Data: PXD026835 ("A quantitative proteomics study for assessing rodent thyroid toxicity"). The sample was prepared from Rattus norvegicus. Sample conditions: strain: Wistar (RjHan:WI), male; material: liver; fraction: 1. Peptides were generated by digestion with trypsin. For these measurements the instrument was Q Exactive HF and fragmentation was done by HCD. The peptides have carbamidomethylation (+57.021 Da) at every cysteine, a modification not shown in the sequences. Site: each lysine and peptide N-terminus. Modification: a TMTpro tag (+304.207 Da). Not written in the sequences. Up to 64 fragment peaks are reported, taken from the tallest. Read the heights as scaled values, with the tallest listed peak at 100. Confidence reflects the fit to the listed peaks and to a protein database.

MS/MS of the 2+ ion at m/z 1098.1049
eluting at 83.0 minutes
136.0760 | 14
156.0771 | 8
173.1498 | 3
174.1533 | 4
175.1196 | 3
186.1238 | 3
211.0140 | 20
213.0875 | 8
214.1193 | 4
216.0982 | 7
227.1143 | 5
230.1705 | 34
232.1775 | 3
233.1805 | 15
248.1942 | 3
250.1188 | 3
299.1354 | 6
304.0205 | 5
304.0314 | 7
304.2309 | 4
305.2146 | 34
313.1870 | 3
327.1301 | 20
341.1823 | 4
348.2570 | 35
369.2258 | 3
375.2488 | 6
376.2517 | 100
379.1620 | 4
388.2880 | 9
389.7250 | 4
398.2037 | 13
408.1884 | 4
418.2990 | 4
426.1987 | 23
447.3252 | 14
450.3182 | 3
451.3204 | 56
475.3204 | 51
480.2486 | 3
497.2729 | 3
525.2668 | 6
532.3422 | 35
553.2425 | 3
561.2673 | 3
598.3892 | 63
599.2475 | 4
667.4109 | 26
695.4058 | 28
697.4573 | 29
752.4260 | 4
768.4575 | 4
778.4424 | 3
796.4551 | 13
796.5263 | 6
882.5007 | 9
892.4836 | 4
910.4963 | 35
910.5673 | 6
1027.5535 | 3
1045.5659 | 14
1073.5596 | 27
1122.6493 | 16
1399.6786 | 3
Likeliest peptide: AVGYTNYPDNVVFK
Match confidence: very high, 99%
Chemical formula: C90[13C]14H157N19[15N]4O28
Theoretical neutral mass: 2194.1920 Da
Bond coverage: 12 of 13
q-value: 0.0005
Residues whose order the peaks leave open: P8-D9
Annotated peaks: 376.2517 -> b1, 598.3892 -> y2, 451.3204 -> y1, 475.3204 -> b2, 910.4963 -> b6, 532.3422 -> b3, 348.2570 -> a1, 305.2146 -> whole tag, 697.4573 -> y3, 695.4058 -> b4, 1073.5596 -> b7, 667.4109 -> a4, 426.1987 -> internal-PDNV, 327.1301 -> internal-PDN, 1122.6493 -> y7, 1045.5659 -> a7, 136.0760 -> Y immonium, 447.3252 -> a2, 796.4551 -> b5, 882.5007 -> a6, 213.0875 -> internal-PD, 216.0982 -> internal-TN, 910.5673 -> y5, 796.5263 -> y4, 525.2668 -> internal-PDNVV, 892.4836 -> b6-H2O, 214.1193 -> internal-NV, 768.4575 -> a5, 379.1620 -> internal-YTN, 1399.6786 -> b10, 186.1238 -> internal-NV-CO, 313.1870 -> internal-NVV, 778.4424 -> b5-H2O